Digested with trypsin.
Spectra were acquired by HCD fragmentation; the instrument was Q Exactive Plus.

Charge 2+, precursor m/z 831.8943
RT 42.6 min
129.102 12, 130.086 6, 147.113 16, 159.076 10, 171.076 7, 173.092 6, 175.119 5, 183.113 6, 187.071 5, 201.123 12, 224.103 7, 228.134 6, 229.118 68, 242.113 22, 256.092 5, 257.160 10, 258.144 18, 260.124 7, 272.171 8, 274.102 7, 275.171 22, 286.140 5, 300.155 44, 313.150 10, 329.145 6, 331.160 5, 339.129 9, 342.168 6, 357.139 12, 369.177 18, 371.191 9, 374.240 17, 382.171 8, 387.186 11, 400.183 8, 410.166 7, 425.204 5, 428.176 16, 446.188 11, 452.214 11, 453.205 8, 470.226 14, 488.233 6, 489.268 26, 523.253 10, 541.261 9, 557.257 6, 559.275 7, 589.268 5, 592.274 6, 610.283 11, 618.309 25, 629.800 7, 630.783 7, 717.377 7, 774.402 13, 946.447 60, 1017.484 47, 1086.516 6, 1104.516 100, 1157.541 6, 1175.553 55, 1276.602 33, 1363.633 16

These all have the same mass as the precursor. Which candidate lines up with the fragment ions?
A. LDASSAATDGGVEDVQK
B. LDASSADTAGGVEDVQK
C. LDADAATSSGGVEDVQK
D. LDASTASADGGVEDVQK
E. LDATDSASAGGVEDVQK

The peptide is LDASTASADGGVEDVQK (D). b and y ion matches: 13 for A, 12 for B, 11 for C, 18 for D and 10 for E.

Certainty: 99%
Peak identities:
- 1104.516: y11
- 229.118: b2
- 946.447: y9
- 1175.553: y12
- 1017.484: y10
- 300.155: b3
- 1276.602: y13
- 489.268: y4
- 618.309: y5
- 275.171: y2
- 242.113: internal AST-H2O
- 258.144: y2-NH3
- 369.177: b4-H2O
- 374.240: y3
- 147.113: y1
- 1363.633: y14
- 470.226: b5-H2O
- 774.402: y7
- 201.123: a2
- 129.102: y1-H2O
- 387.186: b4
- 257.160: y2-H2O
- 159.076: internal AS
- 541.261: b6-H2O
- 274.102: internal DAS
- 559.275: b6
- 717.377: y6
- 260.124: internal AST
- 629.800: y13-H2O(2+)
- 130.086: y1-NH3
- 329.145: internal DGGV
- 173.092: internal TA
- 228.134: internal VQ
- 488.233: b5
- 1157.541: y12-H2O
- 256.092: internal DAS-H2O
- 187.071: internal DA
- 331.160: internal ASTA
- 286.140: internal GVE